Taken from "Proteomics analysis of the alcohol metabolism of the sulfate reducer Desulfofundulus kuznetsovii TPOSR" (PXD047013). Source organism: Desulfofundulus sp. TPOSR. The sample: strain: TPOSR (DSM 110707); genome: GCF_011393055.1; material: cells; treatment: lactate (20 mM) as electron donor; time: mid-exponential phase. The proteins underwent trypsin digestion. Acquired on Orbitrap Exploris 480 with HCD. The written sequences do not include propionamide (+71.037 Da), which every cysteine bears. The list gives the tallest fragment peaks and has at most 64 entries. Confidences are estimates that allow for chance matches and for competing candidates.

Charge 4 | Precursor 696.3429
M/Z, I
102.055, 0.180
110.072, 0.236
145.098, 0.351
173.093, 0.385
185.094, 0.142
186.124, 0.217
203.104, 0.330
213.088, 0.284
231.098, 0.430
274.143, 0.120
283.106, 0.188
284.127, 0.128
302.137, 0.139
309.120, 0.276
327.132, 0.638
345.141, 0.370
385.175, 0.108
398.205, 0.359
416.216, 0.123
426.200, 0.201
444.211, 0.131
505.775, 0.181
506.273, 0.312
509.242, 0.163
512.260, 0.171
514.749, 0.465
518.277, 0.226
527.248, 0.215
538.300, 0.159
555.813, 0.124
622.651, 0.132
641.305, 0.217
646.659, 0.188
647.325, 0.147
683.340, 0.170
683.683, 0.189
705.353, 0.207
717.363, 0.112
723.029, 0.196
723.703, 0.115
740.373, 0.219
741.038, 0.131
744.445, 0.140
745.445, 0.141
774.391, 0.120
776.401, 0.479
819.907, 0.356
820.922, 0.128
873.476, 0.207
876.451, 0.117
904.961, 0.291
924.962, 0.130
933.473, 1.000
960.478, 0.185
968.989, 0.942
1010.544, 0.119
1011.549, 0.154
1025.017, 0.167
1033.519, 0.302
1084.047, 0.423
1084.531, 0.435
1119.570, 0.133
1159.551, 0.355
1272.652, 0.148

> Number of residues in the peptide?
26 residues in total.

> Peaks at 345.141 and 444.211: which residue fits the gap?
A gap of 99.070 fits valine (V), residue mass 99.068.

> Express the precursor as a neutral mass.
(m/z − 1.00728) × 4 = 2781.342 Da.

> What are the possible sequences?
ETNVTATEAGGITQHIGAYQVEHNNK 0.99

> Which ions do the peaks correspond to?
y4 (512.260) | y5 +E (641.305) | y6 +V (740.373) | y10 (1159.551) | y11 +I (1272.652) | y12(2+) +H (705.353) | y14(2+) +TQ (819.907) | y15(2+) +I (876.451) | y16(2+) +G (904.961) | y17(2+) +G (933.473) | y17(3+) (622.651) | y18(2+) +A (968.989) | y19(2+) +E (1033.519) | y20(2+) +T (1084.047) | y20(3+) (723.029) | b2 +ET (231.098) | b3 +N (345.141) | b4 +V (444.211) | y9-H2O (1084.531) | y17-NH3(2+) (924.962) | y18-NH3(2+) (960.478) | b2-H2O (213.088) | b3-H2O (327.132) | b4-H2O (426.200) | b5-H2O (527.248) | a1 (102.055) | a2 (203.104) | a4 (416.216) | int. TA-CO (145.098) | int. TA (173.093) | int. TAT (274.143) | int. ATE-H2O (284.127) | int. ATE (302.137) | imm H (110.072)